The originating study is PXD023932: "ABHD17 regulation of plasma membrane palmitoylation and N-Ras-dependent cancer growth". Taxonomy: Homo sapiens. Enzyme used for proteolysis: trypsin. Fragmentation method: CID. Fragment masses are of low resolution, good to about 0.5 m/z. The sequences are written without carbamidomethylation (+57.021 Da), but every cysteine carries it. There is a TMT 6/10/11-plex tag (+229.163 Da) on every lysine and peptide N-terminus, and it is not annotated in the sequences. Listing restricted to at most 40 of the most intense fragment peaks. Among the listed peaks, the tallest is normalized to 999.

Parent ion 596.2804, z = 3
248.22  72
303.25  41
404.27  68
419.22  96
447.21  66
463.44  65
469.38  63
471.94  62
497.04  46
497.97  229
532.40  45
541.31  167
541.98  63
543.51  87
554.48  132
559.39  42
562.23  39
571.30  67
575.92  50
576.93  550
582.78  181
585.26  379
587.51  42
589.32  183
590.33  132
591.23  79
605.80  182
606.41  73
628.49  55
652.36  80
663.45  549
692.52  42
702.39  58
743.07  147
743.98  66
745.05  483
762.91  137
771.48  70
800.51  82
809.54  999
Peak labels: 303.25 -> y3, 404.27 -> y4, 463.44 -> b7++, 532.40 -> y5, 543.51 -> b8++, 571.30 -> y6-H2O, 589.32 -> y6, 628.49 -> b10++, 652.36 -> b4, 692.52 -> b11++, 702.39 -> y7, 743.07 -> b12++, 771.48 -> b13++
Rank 1: GDSYSEGCLGQTGAR
Estimated confidence: 90%
Molecular formula: C69[13C]4H116N21[15N]O28S
Theoretical neutral mass: 1785.8155 Da
Precursor mass error: +2.2 ppm
Matched intensity: 17%
Bond coverage: 8 of 14
Protein match: Transmembrane protein 50A (TMEM50A, O95807)
Taxon: Homo sapiens